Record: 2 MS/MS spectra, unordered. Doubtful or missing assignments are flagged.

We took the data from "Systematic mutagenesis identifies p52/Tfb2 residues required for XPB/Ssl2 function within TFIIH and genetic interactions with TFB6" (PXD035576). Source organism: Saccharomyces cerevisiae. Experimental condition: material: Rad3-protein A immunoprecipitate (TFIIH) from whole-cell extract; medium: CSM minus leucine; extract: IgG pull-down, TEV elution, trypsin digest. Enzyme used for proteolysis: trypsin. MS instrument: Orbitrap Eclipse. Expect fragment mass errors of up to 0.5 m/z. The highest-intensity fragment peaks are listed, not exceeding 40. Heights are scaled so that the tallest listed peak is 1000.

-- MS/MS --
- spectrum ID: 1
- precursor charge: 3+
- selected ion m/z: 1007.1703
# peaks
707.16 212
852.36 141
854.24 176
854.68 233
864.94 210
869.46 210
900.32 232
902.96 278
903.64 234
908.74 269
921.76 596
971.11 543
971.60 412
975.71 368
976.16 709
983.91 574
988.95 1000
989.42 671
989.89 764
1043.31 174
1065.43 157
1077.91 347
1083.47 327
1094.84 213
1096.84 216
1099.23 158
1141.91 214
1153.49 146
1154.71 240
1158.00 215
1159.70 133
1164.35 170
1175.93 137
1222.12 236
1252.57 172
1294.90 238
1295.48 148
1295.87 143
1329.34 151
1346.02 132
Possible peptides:
1. [+42.0106]-ASETFEFQAEITQLMSLIINTVYSNK, 0.90
Monoisotopic mass: 3018.4896 Da
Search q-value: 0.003
Protein's organism: Saccharomyces cerevisiae
Matched peaks: 983.91 y17²⁺; 1083.47 y19²⁺ +QA; 1222.12 y21²⁺ +EF; 1346.02 y23²⁺ +TF; 707.16 b6; 976.16 b17-H2O²⁺; 854.24 b7 or y15-H2O²⁺; 1295.48 b11 or y22²⁺

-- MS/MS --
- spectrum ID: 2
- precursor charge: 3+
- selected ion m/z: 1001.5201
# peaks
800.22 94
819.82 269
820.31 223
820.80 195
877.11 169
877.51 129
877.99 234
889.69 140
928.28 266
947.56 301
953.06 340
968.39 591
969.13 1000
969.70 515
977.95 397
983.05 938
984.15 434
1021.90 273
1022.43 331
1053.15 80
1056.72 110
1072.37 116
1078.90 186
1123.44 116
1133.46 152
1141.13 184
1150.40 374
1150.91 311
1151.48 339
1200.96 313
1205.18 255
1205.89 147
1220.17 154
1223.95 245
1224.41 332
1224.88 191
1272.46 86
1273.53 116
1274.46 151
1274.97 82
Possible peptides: no confident match